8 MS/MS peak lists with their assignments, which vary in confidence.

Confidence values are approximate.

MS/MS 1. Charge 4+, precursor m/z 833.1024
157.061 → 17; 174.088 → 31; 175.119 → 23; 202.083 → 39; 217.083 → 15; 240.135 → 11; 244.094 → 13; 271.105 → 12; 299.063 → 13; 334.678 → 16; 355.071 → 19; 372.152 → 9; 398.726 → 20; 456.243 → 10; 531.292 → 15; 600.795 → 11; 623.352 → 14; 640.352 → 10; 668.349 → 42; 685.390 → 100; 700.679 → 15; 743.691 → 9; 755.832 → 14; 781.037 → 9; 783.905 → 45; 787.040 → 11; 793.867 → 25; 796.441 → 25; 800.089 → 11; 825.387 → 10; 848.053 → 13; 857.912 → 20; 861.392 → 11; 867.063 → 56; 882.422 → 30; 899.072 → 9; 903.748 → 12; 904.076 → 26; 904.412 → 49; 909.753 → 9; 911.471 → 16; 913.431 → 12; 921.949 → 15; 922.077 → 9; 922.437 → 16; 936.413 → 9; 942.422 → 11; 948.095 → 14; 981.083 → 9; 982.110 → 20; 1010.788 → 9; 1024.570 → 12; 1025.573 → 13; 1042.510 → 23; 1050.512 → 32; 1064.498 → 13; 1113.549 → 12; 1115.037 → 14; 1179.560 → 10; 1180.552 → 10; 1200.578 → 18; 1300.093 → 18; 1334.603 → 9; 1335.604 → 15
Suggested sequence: NSSTDQGS(ph)DEEGSLQKEQESAMDKHNLER (55%); alternatively NSS(ph)TDQGSDEEGSLQKEQESAMDKHNLER (30%); alternatively NSST(ph)DQGSDEEGSLQKEQESAMDKHNLER (5%)
Neutral mass: 3328.380 Da
Peak identities (best match):
157.061 → 17 unassigned; 174.088 → 31 a2; 175.119 → 23 y1; 202.083 → 39 b2; 217.083 → 15 TD internal; 240.135 → 11 unassigned; 244.094 → 13 DQ internal; 271.105 → 12 b3-H2O; 299.063 → 13 unassigned; 334.678 → 16 y5++; 355.071 → 19 unassigned; 372.152 → 9 b4-H2O; 398.726 → 20 y6++; 456.243 → 10 y7++; 531.292 → 15 y4; 600.795 → 11 y10++; 623.352 → 14 unassigned; 640.352 → 10 unassigned; 668.349 → 42 y5; 685.390 → 100 unassigned; 700.679 → 15 y18+++; 743.691 → 9 y19+++; 755.832 → 14 unassigned; 781.037 → 9 unassigned; 783.905 → 45 unassigned; 787.040 → 11 unassigned; 793.867 → 25 y13++; 796.441 → 25 y6; 800.089 → 11 unassigned; 825.387 → 10 unassigned; 848.053 → 13 unassigned; 857.912 → 20 y14++; 861.392 → 11 unassigned; 867.063 → 56 unassigned; 882.422 → 30 unassigned; 899.072 → 9 unassigned; 903.748 → 12 unassigned; 904.076 → 26 unassigned; 904.412 → 49 unassigned; 909.753 → 9 unassigned; 911.471 → 16 y7; 913.431 → 12 y15-NH3++; 921.949 → 15 y15++; 922.077 → 9 unassigned; 922.437 → 16 y15++ iso1; 936.413 → 9 unassigned; 942.422 → 11 unassigned; 948.095 → 14 unassigned; 981.083 → 9 unassigned; 982.110 → 20 unassigned; 1010.788 → 9 unassigned; 1024.570 → 12 unassigned; 1025.573 → 13 unassigned; 1042.510 → 23 y8; 1050.512 → 32 y18++; 1064.498 → 13 unassigned; 1113.549 → 12 y9; 1115.037 → 14 y19++; 1179.560 → 10 y20++; 1180.552 → 10 unassigned; 1200.578 → 18 y10; 1300.093 → 18 y23-H3PO4++; 1334.603 → 9 unassigned; 1335.604 → 15 unassigned

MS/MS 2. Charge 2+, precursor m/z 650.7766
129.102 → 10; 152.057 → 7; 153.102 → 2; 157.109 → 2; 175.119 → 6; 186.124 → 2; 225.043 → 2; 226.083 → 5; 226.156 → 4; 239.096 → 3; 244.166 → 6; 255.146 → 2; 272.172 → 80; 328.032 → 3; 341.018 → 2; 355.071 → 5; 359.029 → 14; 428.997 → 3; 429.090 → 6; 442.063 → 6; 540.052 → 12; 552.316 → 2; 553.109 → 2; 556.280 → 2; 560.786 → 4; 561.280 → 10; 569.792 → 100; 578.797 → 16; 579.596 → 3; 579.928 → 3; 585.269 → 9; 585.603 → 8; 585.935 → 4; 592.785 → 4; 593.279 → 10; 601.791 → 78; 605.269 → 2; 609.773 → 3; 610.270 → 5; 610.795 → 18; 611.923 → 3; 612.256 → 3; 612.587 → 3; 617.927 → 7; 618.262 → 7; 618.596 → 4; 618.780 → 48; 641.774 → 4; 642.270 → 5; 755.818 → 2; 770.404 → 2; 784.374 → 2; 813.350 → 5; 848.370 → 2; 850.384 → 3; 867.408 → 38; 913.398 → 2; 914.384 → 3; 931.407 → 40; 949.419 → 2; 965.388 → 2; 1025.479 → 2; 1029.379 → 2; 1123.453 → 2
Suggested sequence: unidentified
Neutral mass: 1299.539 Da

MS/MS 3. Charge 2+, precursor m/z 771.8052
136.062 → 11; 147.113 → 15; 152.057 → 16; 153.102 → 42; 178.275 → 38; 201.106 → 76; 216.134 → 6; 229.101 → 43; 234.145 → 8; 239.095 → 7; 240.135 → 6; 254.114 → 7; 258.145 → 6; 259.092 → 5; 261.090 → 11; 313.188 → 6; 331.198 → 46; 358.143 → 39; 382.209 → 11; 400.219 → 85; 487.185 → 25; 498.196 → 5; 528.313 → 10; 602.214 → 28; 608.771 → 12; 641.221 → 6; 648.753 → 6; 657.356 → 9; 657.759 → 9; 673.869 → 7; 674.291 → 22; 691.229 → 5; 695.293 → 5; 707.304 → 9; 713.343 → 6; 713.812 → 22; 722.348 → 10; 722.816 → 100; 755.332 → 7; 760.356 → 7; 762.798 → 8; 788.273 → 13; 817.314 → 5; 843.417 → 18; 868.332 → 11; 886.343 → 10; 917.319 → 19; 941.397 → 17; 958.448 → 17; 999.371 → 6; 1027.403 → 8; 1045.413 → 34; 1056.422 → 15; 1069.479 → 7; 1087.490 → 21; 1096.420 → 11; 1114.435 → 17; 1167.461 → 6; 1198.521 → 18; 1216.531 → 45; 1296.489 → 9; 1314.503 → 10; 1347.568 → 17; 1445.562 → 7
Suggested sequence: PMEEDGEEKS(ph)PSK (99%)
Precursor error: +0.1 ppm
Neutral mass: 1541.596 Da
Stretches of unproven order: G6-E7
Peak identities:
136.062 → 11 unassigned; 147.113 → 15 y1; 152.057 → 16 unassigned; 153.102 → 42 unassigned; 178.275 → 38 unassigned; 201.106 → 76 a2; 216.134 → 6 y2-H2O; 229.101 → 43 b2; 234.145 → 8 y2; 239.095 → 7 unassigned; 240.135 → 6 EK-H2O internal; 254.114 → 7 unassigned; 258.145 → 6 EK internal; 259.092 → 5 EE internal; 261.090 → 11 ME internal; 313.188 → 6 y3-H2O; 331.198 → 46 y3; 358.143 → 39 b3; 382.209 → 11 unassigned; 400.219 → 85 y4-H3PO4; 487.185 → 25 b4; 498.196 → 5 y4; 528.313 → 10 y5-H3PO4; 602.214 → 28 b5; 608.771 → 12 y11-H3PO4++; 641.221 → 6 b6-H2O; 648.753 → 6 y11-H2O++; 657.356 → 9 y6-H3PO4; 657.759 → 9 y11++; 673.869 → 7 unassigned; 674.291 → 22 y12-H3PO4++; 691.229 → 5 unassigned; 695.293 → 5 unassigned; 707.304 → 9 unassigned; 713.343 → 6 unassigned; 713.812 → 22 unassigned; 722.348 → 10 unassigned; 722.816 → 100 prec-H3PO4++; 755.332 → 7 y6; 760.356 → 7 unassigned; 762.798 → 8 prec-H2O++; 788.273 → 13 b7; 817.314 → 5 unassigned; 843.417 → 18 y8-H3PO4; 868.332 → 11 unassigned; 886.343 → 10 unassigned; 917.319 → 19 b8; 941.397 → 17 y8; 958.448 → 17 y9-H3PO4; 999.371 → 6 unassigned; 1027.403 → 8 b9-H2O; 1045.413 → 34 b9; 1056.422 → 15 y9; 1069.479 → 7 unassigned; 1087.490 → 21 y10-H3PO4; 1096.420 → 11 unassigned; 1114.435 → 17 b10-H3PO4; 1167.461 → 6 y10-H2O; 1198.521 → 18 unassigned; 1216.531 → 45 y11-H3PO4; 1296.489 → 9 y11-H2O; 1314.503 → 10 y11; 1347.568 → 17 y12-H3PO4; 1445.562 → 7 y12

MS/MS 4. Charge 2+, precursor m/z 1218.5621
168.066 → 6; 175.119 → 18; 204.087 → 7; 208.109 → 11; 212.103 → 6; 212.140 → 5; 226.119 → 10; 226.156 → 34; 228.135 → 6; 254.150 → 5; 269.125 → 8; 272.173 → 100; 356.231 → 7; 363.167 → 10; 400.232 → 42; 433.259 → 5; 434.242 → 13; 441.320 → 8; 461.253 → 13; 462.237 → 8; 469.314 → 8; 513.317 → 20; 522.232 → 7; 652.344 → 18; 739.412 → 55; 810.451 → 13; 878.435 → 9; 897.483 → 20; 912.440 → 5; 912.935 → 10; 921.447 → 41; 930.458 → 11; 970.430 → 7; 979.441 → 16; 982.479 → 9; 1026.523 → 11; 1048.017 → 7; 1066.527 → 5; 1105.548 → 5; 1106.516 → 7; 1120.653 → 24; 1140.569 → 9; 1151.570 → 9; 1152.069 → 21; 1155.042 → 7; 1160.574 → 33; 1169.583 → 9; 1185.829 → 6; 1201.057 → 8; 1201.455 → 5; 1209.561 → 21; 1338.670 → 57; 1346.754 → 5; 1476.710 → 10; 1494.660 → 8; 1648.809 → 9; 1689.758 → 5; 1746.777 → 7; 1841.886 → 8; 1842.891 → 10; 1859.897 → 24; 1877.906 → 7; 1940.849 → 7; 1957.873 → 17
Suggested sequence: QPPGVPNGPSS(ph)PTNESAPELPQR (85%); alternatively QPPGVPNGPS(ph)SPTNESAPELPQR (15%)
Precursor error: -0.9 ppm
Neutral mass: 2435.110 Da
Stretches of unproven order: Q1-P2, P3-V5, P6-N7, P9-S11, P12-T13, P18-E19, P21-Q22
Peak identities (best match):
168.066 → 6 unassigned; 175.119 → 18 y1; 204.087 → 7 unassigned; 208.109 → 11 b2-H2O; 212.103 → 6 PN internal; 212.140 → 5 unassigned; 226.119 → 10 b2; 226.156 → 34 unassigned; 228.135 → 6 unassigned; 254.150 → 5 PGV internal; 269.125 → 8 PNG internal; 272.173 → 100 unassigned; 356.231 → 7 unassigned; 363.167 → 10 b4-NH3; 400.232 → 42 y3; 433.259 → 5 unassigned; 434.242 → 13 unassigned; 441.320 → 8 unassigned; 461.253 → 13 b5-H2O; 462.237 → 8 b5-NH3; 469.314 → 8 unassigned; 513.317 → 20 y4; 522.232 → 7 unassigned; 652.344 → 18 unassigned; 739.412 → 55 y6; 810.451 → 13 y7; 878.435 → 9 unassigned; 897.483 → 20 y8; 912.440 → 5 unassigned; 912.935 → 10 unassigned; 921.447 → 41 unassigned; 930.458 → 11 y18-H3PO4++; 970.430 → 7 y18-H2O++; 979.441 → 16 y18++; 982.479 → 9 unassigned; 1026.523 → 11 y9; 1048.017 → 7 unassigned; 1066.527 → 5 unassigned; 1105.548 → 5 y22-H3PO4++; 1106.516 → 7 unassigned; 1120.653 → 24 unassigned; 1140.569 → 9 y10; 1151.570 → 9 unassigned; 1152.069 → 21 unassigned; 1155.042 → 7 unassigned; 1160.574 → 33 unassigned; 1169.583 → 9 prec-H3PO4++; 1185.829 → 6 unassigned; 1201.057 → 8 unassigned; 1201.455 → 5 unassigned; 1209.561 → 21 prec-H2O++; 1338.670 → 57 y12; 1346.754 → 5 unassigned; 1476.710 → 10 unassigned; 1494.660 → 8 unassigned; 1648.809 → 9 y16-H3PO4; 1689.758 → 5 y15; 1746.777 → 7 y16; 1841.886 → 8 unassigned; 1842.891 → 10 unassigned; 1859.897 → 24 y18-H3PO4; 1877.906 → 7 unassigned; 1940.849 → 7 y18-NH3; 1957.873 → 17 y18

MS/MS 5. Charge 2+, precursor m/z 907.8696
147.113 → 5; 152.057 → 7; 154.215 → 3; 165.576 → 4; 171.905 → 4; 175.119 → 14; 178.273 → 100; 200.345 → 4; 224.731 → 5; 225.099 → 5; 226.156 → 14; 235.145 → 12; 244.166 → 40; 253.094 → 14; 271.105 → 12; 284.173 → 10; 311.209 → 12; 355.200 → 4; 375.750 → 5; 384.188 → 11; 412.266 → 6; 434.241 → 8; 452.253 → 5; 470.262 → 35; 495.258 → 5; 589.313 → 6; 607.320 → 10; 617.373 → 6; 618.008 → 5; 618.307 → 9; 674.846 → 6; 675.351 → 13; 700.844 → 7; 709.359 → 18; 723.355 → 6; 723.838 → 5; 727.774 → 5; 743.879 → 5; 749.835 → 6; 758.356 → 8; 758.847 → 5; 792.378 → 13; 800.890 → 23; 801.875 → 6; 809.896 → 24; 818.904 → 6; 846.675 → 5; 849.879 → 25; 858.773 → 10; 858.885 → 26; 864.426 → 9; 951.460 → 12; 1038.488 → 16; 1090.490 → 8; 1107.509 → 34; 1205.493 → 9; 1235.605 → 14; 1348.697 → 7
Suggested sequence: NSS(ph)IKS(ph)SSGAEHPEPK (75%); alternatively NS(ph)SIKS(ph)SSGAEHPEPK (20%)
Neutral mass: 1813.725 Da
Peak identities (best match):
147.113 → 5 y1; 152.057 → 7 unassigned; 154.215 → 3 unassigned; 165.576 → 4 unassigned; 171.905 → 4 unassigned; 175.119 → 14 unassigned; 178.273 → 100 unassigned; 200.345 → 4 unassigned; 224.731 → 5 unassigned; 225.099 → 5 unassigned; 226.156 → 14 y2-H2O; 235.145 → 12 unassigned; 244.166 → 40 y2; 253.094 → 14 unassigned; 271.105 → 12 b3-H3PO4; 284.173 → 10 unassigned; 311.209 → 12 unassigned; 355.200 → 4 y3-H2O; 375.750 → 5 unassigned; 384.188 → 11 b4-H3PO4; 412.266 → 6 unassigned; 434.241 → 8 unassigned; 452.253 → 5 y4-H2O; 470.262 → 35 y4; 495.258 → 5 unassigned; 589.313 → 6 y5-H2O; 607.320 → 10 y5; 617.373 → 6 unassigned; 618.008 → 5 unassigned; 618.307 → 9 y12-H3PO4++; 674.846 → 6 y13-H3PO4++; 675.351 → 13 unassigned; 700.844 → 7 unassigned; 709.359 → 18 unassigned; 723.355 → 6 unassigned; 723.838 → 5 y13++; 727.774 → 5 unassigned; 743.879 → 5 unassigned; 749.835 → 6 unassigned; 758.356 → 8 unassigned; 758.847 → 5 unassigned; 792.378 → 13 unassigned; 800.890 → 23 unassigned; 801.875 → 6 unassigned; 809.896 → 24 unassigned; 818.904 → 6 unassigned; 846.675 → 5 unassigned; 849.879 → 25 unassigned; 858.773 → 10 unassigned; 858.885 → 26 prec-H3PO4++; 864.426 → 9 y8; 951.460 → 12 y9; 1038.488 → 16 y10; 1090.490 → 8 unassigned; 1107.509 → 34 y11-H3PO4; 1205.493 → 9 y11; 1235.605 → 14 y12-H3PO4; 1348.697 → 7 y13-H3PO4

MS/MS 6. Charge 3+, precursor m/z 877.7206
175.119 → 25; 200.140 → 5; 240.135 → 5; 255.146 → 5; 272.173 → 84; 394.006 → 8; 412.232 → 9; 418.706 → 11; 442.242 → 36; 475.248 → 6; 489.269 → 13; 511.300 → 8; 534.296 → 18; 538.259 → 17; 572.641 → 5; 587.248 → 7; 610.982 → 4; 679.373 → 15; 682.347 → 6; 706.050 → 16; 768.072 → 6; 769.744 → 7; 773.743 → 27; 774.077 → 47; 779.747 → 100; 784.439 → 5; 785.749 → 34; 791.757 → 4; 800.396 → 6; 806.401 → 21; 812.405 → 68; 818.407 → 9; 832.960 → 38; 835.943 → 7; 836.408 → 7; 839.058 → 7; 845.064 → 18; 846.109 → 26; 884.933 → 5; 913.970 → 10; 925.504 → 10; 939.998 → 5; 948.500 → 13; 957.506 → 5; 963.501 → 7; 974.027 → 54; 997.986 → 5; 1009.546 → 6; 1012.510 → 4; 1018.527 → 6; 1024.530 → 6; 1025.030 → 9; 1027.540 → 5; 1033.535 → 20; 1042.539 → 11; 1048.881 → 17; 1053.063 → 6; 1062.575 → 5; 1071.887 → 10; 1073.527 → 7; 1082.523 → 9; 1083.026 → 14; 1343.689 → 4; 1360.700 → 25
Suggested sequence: none found
Neutral mass: 2630.140 Da

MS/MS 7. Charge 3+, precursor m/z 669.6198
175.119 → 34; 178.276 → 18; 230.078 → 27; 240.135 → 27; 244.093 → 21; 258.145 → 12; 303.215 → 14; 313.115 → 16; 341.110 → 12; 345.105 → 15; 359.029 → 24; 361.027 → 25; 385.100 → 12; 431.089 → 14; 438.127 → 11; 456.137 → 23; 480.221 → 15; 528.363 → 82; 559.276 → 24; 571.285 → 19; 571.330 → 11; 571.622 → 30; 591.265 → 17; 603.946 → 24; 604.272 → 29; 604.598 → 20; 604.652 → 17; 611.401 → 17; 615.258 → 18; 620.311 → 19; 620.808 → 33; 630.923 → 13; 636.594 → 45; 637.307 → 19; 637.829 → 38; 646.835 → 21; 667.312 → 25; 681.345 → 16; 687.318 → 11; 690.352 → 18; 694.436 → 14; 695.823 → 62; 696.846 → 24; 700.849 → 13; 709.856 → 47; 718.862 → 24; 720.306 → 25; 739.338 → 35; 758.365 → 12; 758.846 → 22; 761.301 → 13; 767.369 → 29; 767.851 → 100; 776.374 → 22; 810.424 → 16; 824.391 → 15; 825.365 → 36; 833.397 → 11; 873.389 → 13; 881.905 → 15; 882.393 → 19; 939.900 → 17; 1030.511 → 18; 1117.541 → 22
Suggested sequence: GADNDGSGSESGYTT(ph)PKKR (95%)
Precursor error: -0.1 ppm
Neutral mass: 2005.838 Da
Stretches of unproven order: G1-A2, S9-E10, G12-Y13, T14-T15, P16-K17
Peak identities:
175.119 → 34 y1; 178.276 → 18 unassigned; 230.078 → 27 DN internal; 240.135 → 27 unassigned; 244.093 → 21 b3; 258.145 → 12 unassigned; 303.215 → 14 y2; 313.115 → 16 unassigned; 341.110 → 12 b4-NH3; 345.105 → 15 DND internal; 359.029 → 24 unassigned; 361.027 → 25 unassigned; 385.100 → 12 unassigned; 431.089 → 14 unassigned; 438.127 → 11 unassigned; 456.137 → 23 b5-NH3; 480.221 → 15 unassigned; 528.363 → 82 y4; 559.276 → 24 y9++; 571.285 → 19 unassigned; 571.330 → 11 unassigned; 571.622 → 30 unassigned; 591.265 → 17 unassigned; 603.946 → 24 unassigned; 604.272 → 29 unassigned; 604.598 → 20 unassigned; 604.652 → 17 unassigned; 611.401 → 17 y5-H3PO4; 615.258 → 18 unassigned; 620.311 → 19 unassigned; 620.808 → 33 unassigned; 630.923 → 13 unassigned; 636.594 → 45 unassigned; 637.307 → 19 unassigned; 637.829 → 38 unassigned; 646.835 → 21 y12-H3PO4++; 667.312 → 25 y11++; 681.345 → 16 unassigned; 687.318 → 11 unassigned; 690.352 → 18 y13-H3PO4++; 694.436 → 14 unassigned; 695.823 → 62 y12++; 696.846 → 24 unassigned; 700.849 → 13 unassigned; 709.856 → 47 unassigned; 718.862 → 24 y14-H3PO4++; 720.306 → 25 unassigned; 739.338 → 35 y13++; 758.365 → 12 unassigned; 758.846 → 22 y14-H2O++; 761.301 → 13 unassigned; 767.369 → 29 unassigned; 767.851 → 100 y14++; 776.374 → 22 y15-H3PO4++; 810.424 → 16 y6; 824.391 → 15 unassigned; 825.365 → 36 y15++; 833.397 → 11 y16-H3PO4++; 873.389 → 13 y16-H2O++; 881.905 → 15 unassigned; 882.393 → 19 y16++; 939.900 → 17 y17++; 1030.511 → 18 y8; 1117.541 → 22 y9

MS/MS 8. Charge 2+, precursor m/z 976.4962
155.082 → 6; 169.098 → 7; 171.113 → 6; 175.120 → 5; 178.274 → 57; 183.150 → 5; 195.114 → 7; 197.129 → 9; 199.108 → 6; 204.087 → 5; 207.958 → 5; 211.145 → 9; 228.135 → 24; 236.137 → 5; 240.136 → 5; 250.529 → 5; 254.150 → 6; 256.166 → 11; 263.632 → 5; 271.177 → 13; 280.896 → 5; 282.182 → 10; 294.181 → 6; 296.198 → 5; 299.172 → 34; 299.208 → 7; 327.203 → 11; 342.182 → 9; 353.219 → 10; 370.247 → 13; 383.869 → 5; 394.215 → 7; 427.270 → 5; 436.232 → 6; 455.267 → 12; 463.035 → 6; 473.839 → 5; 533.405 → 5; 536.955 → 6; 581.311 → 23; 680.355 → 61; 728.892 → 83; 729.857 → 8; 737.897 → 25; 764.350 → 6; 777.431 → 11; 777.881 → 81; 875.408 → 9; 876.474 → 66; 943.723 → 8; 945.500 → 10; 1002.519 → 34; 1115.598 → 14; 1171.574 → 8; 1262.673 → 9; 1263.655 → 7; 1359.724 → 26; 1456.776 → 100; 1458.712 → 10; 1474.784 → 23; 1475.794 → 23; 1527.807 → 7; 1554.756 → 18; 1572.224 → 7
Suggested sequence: VGVAAPPFLGS(ph)PVPFGGFR (99%)
Precursor error: +1.1 ppm
Neutral mass: 1950.978 Da
Stretches of unproven order: V1-V3, P6-S11, P12-V13, P14-F15, G16-F18
Peak identities:
155.082 → 6 unassigned; 169.098 → 7 AP internal; 171.113 → 6 VA internal; 175.120 → 5 y1; 178.274 → 57 unassigned; 183.150 → 5 unassigned; 195.114 → 7 PP internal; 197.129 → 9 PV internal; 199.108 → 6 unassigned; 204.087 → 5 unassigned; 207.958 → 5 unassigned; 211.145 → 9 unassigned; 228.135 → 24 GVA internal; 236.137 → 5 unassigned; 240.136 → 5 AAP internal; 250.529 → 5 unassigned; 254.150 → 6 unassigned; 256.166 → 11 b3; 263.632 → 5 unassigned; 271.177 → 13 unassigned; 280.896 → 5 unassigned; 282.182 → 10 unassigned; 294.181 → 6 PVP internal; 296.198 → 5 unassigned; 299.172 → 34 GVAA internal; 299.208 → 7 a4; 327.203 → 11 b4; 342.182 → 9 PPF internal; 353.219 → 10 unassigned; 370.247 → 13 unassigned; 383.869 → 5 unassigned; 394.215 → 7 unassigned; 427.270 → 5 unassigned; 436.232 → 6 y4; 455.267 → 12 PPFL internal; 463.035 → 6 unassigned; 473.839 → 5 unassigned; 533.405 → 5 unassigned; 536.955 → 6 unassigned; 581.311 → 23 unassigned; 680.355 → 61 y6; 728.892 → 83 y14-H3PO4++; 729.857 → 8 unassigned; 737.897 → 25 unassigned; 764.350 → 6 unassigned; 777.431 → 11 unassigned; 777.881 → 81 y14++; 875.408 → 9 unassigned; 876.474 → 66 y8; 943.723 → 8 unassigned; 945.500 → 10 y9-H3PO4; 1002.519 → 34 y10-H3PO4; 1115.598 → 14 y11-H3PO4; 1171.574 → 8 unassigned; 1262.673 → 9 y12-H3PO4; 1263.655 → 7 unassigned; 1359.724 → 26 y13-H3PO4; 1456.776 → 100 y14-H3PO4; 1458.712 → 10 unassigned; 1474.784 → 23 unassigned; 1475.794 → 23 b16-H3PO4; 1527.807 → 7 y15-H3PO4; 1554.756 → 18 y14; 1572.224 → 7 unassigned

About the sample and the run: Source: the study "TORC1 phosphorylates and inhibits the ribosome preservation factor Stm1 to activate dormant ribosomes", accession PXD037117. Species listed for the study: Saccharomyces cerevisiae and Homo sapiens. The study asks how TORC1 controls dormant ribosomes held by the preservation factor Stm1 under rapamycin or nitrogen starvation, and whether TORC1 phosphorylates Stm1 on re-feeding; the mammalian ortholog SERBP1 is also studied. The spectra were recorded on Orbitrap Fusion Lumos.